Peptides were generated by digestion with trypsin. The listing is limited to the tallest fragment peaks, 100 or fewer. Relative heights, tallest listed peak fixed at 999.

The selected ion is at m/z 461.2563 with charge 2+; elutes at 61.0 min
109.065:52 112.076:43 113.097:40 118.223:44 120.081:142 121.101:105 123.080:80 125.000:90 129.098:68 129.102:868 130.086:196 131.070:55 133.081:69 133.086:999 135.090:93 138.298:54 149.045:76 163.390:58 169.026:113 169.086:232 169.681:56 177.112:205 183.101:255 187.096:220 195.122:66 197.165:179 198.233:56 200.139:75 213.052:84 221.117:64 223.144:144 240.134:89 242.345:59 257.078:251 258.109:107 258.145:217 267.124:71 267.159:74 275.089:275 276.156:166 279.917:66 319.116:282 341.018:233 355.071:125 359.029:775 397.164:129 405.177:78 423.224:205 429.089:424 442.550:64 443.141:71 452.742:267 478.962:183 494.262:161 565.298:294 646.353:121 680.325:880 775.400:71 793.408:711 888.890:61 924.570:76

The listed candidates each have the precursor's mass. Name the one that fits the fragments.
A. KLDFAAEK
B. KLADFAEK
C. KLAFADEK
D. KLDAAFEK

Best fit: D

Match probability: 99%
Annotation: 120.081 (F immonium); 129.102 (y1-H2O); 130.086 (y1-NH3); 258.109 (internal-DAA); 258.145 (y2-H2O); 276.156 (y2); 405.177 (internal-DAAF); 423.224 (y3); 452.742 (prec-NH3^2); 494.262 (y4); 565.298 (y5); 646.353 (b6); 680.325 (y6); 775.400 (b7); 793.408 (y7)